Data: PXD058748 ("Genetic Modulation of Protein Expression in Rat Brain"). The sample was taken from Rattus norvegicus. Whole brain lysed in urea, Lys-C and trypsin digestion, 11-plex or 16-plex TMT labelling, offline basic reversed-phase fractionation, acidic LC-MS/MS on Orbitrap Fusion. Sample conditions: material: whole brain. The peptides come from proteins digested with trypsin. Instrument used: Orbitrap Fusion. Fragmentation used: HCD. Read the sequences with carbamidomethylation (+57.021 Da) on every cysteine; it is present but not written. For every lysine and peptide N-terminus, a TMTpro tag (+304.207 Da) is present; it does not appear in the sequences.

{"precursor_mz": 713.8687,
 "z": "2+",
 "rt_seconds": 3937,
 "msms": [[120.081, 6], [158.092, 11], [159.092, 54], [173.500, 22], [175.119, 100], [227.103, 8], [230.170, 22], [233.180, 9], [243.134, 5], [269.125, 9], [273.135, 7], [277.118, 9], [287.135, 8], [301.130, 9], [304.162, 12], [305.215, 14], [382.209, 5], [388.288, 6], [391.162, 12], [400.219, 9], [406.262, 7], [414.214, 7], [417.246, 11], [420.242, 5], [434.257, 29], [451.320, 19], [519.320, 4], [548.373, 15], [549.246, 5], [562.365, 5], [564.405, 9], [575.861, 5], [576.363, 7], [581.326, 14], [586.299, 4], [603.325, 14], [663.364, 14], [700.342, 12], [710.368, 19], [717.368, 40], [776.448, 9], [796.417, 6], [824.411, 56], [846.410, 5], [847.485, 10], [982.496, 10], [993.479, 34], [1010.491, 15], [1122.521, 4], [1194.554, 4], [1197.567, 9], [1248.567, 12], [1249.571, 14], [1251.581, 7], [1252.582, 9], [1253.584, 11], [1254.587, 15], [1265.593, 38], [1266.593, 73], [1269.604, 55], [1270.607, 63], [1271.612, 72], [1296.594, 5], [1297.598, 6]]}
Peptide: EFENWLER
Certainty: 99%
Formula: C59[13C]7H96N14[15N]2O19
Bonds covered: 7 of 7
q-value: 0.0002
From protein: Microtubule-actin cross-linking factor 1 (Macf1, D3ZHV2)
Species: Rattus norvegicus
Precursor neutral mass: 1425.723 Da
Identified fragments:
* 120.08 = immonium F
* 158.09 = y1-NH3
* 159.09 = immonium W
* 175.12 = y1
* 243.13 = internal LE
* 273.14 = internal NW-CO
* 277.12 = internal FE
* 287.14 = y2-NH3
* 301.13 = internal NW
* 304.16 = y2
* 305.22 = cleaved tag
* 391.16 = internal FEN
* 400.22 = y3-NH3
* 406.26 = a1
* 414.21 = internal NWL
* 417.25 = y3
* 434.26 = b1
* 581.33 = b2
* 586.30 = y4-NH3
* 603.33 = y4
* 700.34 = y5-NH3
* 710.37 = b3
* 717.37 = y5
* 796.42 = a4
* 824.41 = b4
* 846.41 = y6
* 982.50 = a5
* 993.48 = y7
* 1010.49 = b5